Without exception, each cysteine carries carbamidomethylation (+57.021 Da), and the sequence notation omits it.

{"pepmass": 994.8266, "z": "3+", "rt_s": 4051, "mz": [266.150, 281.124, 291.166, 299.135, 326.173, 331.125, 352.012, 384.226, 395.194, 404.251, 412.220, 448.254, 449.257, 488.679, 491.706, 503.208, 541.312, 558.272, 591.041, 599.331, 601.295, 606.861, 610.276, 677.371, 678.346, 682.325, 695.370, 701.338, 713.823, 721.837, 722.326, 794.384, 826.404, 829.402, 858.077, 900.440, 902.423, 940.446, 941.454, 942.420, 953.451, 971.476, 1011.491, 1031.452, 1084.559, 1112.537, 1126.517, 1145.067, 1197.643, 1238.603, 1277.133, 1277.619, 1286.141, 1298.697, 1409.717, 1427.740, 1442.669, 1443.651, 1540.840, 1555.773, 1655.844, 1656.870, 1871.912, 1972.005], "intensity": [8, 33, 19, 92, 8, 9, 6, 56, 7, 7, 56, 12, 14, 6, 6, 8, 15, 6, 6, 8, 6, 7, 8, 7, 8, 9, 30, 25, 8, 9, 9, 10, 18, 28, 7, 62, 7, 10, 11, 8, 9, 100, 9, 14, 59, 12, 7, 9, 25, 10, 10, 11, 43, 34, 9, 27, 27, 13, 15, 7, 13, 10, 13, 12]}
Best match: PSNLPSVMNATSQDIETLLAAQCHLGSK
Confidence: 99%
Mass error: -0.2 ppm | Cleavages seen: 20 of 27 | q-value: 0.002 | Protein match: Small ribosomal subunit protein uS2 (RPS0, A0A2H3HG08) | Residues: 3-30 | Neutral mass: 2981.458 Da | Cleavage: one end was not made by the enzyme | Order taken from the database: P1-N3, P5-V7, S12-Q13, G26-K28
Interpreted peaks: 291.166 (y3 +GSK) | 404.251 (y4 +L) | 541.312 (y5 +H) | 701.338 (y6 +C) | 829.402 (y7 +Q) | 900.440 (y8 +A) | 971.476 (y9 +A) | 1084.559 (y10 +L) | 1197.643 (y11 +L) | 599.331 (y11(2+)) | 1298.697 (y12 +T) | 1427.740 (y13 +E) | 1540.840 (y14 +I) | 1655.844 (y15 +D) | 1972.005 (y18 +TSQ) | 1286.141 (y24(2+)) | 299.135 (b3 +PSN) | 412.220 (b4 +L) | 695.370 (b7 +PSV) | 826.404 (b8 +M) | 940.446 (b9 +N) | 1011.491 (b10 +A) | 1112.537 (b11 +T) | 1442.669 (b14 +SQD) | 1555.773 (b15 +I) | 953.451 (y9-H2O) | 1409.717 (y13-H2O) | 1277.133 (y24-H2O(2+)) | 1277.619 (y24-NH3(2+)) | 281.124 (b3-H2O) | 395.194 (b4-NH3) | 677.371 (b7-H2O) | 678.346 (b7-NH3) | 384.226 (a4) | 331.125 (SQD internal) | 941.454 (b9 isotope)

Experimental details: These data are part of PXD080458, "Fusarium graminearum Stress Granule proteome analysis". Species sampled: Fusarium graminearum. Sample conditions: extract: stress granule-enriched fraction. Proteins were cut into peptides with trypsin. Spectra were acquired on Q Exactive.